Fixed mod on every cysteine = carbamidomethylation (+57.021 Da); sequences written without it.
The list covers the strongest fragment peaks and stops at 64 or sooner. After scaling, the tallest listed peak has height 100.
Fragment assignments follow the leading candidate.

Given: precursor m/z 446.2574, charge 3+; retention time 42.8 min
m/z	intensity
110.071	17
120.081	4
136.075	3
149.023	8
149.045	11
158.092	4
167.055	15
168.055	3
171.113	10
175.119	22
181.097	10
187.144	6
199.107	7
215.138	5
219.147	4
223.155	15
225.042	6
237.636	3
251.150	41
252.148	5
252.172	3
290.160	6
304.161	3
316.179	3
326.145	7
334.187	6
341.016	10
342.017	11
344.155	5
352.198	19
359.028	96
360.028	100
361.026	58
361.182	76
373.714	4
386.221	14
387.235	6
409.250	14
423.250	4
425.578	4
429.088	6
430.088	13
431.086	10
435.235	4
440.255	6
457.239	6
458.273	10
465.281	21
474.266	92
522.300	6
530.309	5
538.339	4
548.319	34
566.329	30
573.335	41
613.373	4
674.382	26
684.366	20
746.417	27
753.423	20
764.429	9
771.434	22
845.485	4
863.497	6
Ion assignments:
- 175.119: y1
- 304.161: y2
- 361.182: y3
- 181.097: y3^2
- 474.266: y4
- 237.636: y4^2
- 573.335: y5
- 674.382: y6
- 771.434: y7
- 386.221: y7^2
- 251.150: b2
- 352.198: b3
- 465.281: b4
- 566.329: b5
- 764.429: b7
- 863.497: b8
- 158.092: y1-NH3
- 344.155: y3-NH3
- 457.239: y4-NH3
- 753.423: y7-H2O
- 334.187: b3-H2O
- 548.319: b5-H2O
- 746.417: b7-H2O
- 373.714: b7-H2O^2
- 845.485: b8-H2O
- 423.250: b8-H2O^2
- 223.155: a2
- 440.255: p-H2O^3
- 171.113: internal-LG
- 187.144: internal-LT-CO
- 199.107: internal-TP
- 215.138: internal-LT
- 110.071: imm H
Matches: {"HLTITPTVLGER": 0.99}
Modified residues: none
Formula: C59H101N17O18
Mass error: -0.5 ppm
Matched intensity: 57%
Cleavages seen: 10 of 11
Species: Homo sapiens
Neutral mass: 1335.750 Da

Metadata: This sample is of Homo sapiens origin. Fragmentation = HCD.